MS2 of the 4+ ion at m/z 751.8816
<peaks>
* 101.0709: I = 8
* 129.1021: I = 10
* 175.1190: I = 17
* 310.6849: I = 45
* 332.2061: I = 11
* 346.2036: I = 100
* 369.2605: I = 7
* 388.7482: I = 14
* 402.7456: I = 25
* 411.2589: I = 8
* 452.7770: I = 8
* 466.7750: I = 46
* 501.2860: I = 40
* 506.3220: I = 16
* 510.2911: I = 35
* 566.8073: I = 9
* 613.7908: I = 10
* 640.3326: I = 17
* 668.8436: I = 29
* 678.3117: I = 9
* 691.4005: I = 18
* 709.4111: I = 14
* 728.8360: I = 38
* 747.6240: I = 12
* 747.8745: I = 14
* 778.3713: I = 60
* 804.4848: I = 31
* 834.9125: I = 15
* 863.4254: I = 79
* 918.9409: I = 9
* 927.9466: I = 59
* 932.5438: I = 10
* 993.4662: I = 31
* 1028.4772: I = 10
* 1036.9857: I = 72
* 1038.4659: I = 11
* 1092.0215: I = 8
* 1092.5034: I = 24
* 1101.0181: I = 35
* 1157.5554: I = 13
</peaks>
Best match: RLVHNALQSMEGIVTESEEGDSRYKR
Match probability: 0.99
PTMs: none | Elemental formula: C125H206N40O44S | Monoisotopic mass: 3003.4832 Da | Bonds covered: 16 of 25 | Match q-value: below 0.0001 | Precursor neutral mass: 3003.497 Da
Labelled peaks: 346.2036 = b6(2+); 863.4254 = y15(2+); 1036.9857 = y18(2+); 778.3713 = y13(2+); 927.9466 = y16(2+); 466.7750 = b8(2+); 310.6849 = b5(2+); 501.2860 = b9-18(2+); 728.8360 = y12(2+); 1101.0181 = y19(2+); 510.2911 = b9(2+); 993.4662 = y17(2+); 804.4848 = b7; 668.8436 = b12(2+); 402.7456 = b7(2+); 1092.5034 = y19-17(2+); 691.4005 = b6; 640.3326 = b11(2+); 175.1190 = y1; 506.3220 = b4; 834.9125 = y14(2+); 709.4111 = y5; 747.8745 = p-17(4+) iso1; 1157.5554 = y20(2+); 747.6240 = p-17(4+); 932.5438 = b8; 613.7908 = y10(2+); 1028.4772 = y18-17(2+); 678.3117 = y11(2+); 918.9409 = y16-18(2+); 566.8073 = b10-18(2+); 101.0709 = imm Q; 369.2605 = b3

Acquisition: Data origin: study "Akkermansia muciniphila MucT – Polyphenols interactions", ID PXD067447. Sampled organism(s): Akkermansia muciniphila ATCC BAA-835. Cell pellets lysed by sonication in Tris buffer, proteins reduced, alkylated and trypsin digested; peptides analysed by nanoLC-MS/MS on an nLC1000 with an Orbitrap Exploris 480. Sample details: strain: MucT (ATCC BAA-835); material: cells; medium: basal medium; treatment: vehicle control; time: 21 h. The protein sample was treated with trypsin for digestion. Instrument: Orbitrap Exploris 480, HCD.